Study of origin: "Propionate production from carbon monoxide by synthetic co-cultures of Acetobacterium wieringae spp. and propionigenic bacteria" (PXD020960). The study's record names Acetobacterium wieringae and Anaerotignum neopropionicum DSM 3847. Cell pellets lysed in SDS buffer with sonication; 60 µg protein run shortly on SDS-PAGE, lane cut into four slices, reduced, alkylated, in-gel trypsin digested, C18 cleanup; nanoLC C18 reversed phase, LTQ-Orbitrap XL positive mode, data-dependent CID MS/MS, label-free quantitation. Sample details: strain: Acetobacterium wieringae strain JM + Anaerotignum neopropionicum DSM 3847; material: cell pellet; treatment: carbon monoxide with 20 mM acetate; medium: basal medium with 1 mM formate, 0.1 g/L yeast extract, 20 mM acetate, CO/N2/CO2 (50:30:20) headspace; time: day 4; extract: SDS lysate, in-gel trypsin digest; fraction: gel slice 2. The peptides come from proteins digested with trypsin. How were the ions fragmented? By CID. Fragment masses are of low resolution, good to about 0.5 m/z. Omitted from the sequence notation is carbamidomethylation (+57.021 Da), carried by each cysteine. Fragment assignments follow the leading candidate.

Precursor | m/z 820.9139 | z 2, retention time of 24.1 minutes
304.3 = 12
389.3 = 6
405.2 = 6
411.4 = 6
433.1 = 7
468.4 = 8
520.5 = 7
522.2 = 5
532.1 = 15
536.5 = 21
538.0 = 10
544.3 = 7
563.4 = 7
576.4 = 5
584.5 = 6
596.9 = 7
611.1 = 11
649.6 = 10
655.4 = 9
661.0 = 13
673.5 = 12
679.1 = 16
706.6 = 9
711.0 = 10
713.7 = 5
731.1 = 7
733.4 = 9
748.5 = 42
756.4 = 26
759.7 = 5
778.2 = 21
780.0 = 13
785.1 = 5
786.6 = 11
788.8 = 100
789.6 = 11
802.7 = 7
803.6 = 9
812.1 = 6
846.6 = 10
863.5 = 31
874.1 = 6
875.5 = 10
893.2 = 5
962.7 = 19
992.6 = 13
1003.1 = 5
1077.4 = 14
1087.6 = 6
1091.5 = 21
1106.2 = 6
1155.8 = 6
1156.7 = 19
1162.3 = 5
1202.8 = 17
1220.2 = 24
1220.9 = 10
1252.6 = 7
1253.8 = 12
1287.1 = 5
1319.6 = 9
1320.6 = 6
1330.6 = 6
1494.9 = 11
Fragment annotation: 389.3 (y3) | 536.5 (y4) | 649.6 (y5) | 748.5 (y6) | 863.5 (y7) | 962.7 (y8) | 1091.5 (y9) | 1220.9 (y10) | 611.1 (y10²⁺) | 1319.6 (y11) | 711.0 (y12²⁺) | 778.2 (b7) | 992.6 (b9) | 1252.6 (b11) | 1494.9 (b13) | 304.3 (b3-H2O) | 532.1 (b5-H2O) | 875.5 (b8-H2O) | 1087.6 (b10-H2O) | 522.2 (a5) | 812.1 (prec-H2O²⁺) | 1320.6 (y11 isotope)
Top candidate: GYTVEEVDVLM[Oxidation]NKK (secure, 99%)
Calculated monoisotopic mass: 1639.8127 Da
Matched intensity: 39%
Bonds covered: 11 of 13
Source protein: Acetate kinase (ackA, A0ABY6HA57)
Position in protein: 257-270
Taxon: Acetobacterium wieringae
Order not fixed by the main ion series: G1-Y2, N12-K13